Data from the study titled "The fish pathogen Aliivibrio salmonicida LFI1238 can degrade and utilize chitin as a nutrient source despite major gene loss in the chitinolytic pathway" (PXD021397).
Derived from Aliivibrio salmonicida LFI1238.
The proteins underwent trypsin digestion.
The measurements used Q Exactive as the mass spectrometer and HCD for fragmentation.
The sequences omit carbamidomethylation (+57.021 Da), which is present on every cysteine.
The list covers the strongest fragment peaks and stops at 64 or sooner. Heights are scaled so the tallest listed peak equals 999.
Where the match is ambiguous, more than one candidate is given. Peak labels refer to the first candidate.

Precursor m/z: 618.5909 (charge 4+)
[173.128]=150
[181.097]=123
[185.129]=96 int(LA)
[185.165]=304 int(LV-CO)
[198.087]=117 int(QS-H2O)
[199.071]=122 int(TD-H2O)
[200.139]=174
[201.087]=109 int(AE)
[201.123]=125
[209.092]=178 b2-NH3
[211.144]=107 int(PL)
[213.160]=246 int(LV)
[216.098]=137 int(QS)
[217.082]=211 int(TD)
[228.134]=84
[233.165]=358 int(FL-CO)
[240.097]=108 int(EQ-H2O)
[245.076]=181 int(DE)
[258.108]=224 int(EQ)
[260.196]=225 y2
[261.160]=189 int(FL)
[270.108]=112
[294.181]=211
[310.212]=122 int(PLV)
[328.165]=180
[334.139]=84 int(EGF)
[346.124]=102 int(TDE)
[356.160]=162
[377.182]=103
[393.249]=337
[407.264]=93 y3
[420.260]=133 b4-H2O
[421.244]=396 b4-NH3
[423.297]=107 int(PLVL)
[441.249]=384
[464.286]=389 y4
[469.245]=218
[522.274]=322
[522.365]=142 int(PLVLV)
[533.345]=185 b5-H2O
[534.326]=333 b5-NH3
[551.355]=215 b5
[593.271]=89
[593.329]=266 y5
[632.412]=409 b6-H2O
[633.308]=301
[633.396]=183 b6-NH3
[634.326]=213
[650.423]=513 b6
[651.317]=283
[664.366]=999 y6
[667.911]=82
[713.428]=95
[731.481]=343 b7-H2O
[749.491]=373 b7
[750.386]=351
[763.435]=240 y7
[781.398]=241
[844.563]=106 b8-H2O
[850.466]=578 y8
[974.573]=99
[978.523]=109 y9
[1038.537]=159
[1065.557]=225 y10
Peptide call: QPLVLVVLATDEQSQSVAEGFLK
Confidence: 0.99
Modified residues: none
Chemical formula: C111H183N27O36
Monoisotopic mass: 2470.3319 Da
Mass error: +1.0 ppm
Share of listed intensity explained: 68%
Bonds covered: 12 of 22
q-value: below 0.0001
Order taken from the database: Q1-L5, L8-Q13, L22-K23